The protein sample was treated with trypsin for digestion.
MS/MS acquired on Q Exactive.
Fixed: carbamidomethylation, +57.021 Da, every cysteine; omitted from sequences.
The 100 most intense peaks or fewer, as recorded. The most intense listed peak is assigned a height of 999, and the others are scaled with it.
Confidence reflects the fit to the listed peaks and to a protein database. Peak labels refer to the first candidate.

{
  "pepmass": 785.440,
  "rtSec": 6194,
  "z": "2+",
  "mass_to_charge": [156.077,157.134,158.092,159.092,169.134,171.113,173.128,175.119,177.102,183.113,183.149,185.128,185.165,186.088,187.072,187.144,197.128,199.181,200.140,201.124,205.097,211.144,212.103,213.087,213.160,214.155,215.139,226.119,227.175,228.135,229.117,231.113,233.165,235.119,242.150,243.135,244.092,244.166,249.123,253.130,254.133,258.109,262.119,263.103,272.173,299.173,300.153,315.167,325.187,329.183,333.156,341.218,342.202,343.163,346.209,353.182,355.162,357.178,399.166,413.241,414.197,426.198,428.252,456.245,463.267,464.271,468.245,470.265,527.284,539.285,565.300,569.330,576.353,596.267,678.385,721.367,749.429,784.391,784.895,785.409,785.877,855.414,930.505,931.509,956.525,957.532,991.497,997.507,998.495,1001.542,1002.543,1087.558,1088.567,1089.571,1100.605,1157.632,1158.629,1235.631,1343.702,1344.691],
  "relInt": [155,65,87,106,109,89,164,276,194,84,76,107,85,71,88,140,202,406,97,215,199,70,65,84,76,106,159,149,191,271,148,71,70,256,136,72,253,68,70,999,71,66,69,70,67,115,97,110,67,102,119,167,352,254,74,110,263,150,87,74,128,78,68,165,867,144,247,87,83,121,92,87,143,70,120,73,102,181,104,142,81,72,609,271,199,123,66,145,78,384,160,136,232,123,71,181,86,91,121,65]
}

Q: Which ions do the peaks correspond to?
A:
156.08: y1 +H
253.13: y2 +P
463.27: y4 +PL
576.35: y5 +I
930.51: y8 +PQE
1001.54: y9 +A
1100.61: y10 +V
1157.63: y11 +G
1343.70: y13 +DA
227.18: b2 +LL
342.20: b3 +D
413.24: b4 +A
470.27: b5 +G
569.33: b6 +V
235.12: y2-H2O
199.18: a2
228.14: internal AGV
244.09: internal DAG
299.17: internal AGVA
300.15: internal LDA
325.19: internal GVAP
343.16: internal DAGV
355.16: internal PQE
357.18: internal LDAG
426.20: internal APQE
468.25: internal PQEI
565.30: internal PQEIP
678.39: internal PQEIPL
254.13: y2 iso1
464.27: y4 iso1
931.51: y8 iso1
1002.54: y9 iso1
1158.63: y11 iso1

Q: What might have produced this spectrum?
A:
- LLDAGVAPQEIPLPH: almost certain

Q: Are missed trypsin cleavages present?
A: No missed cleavages.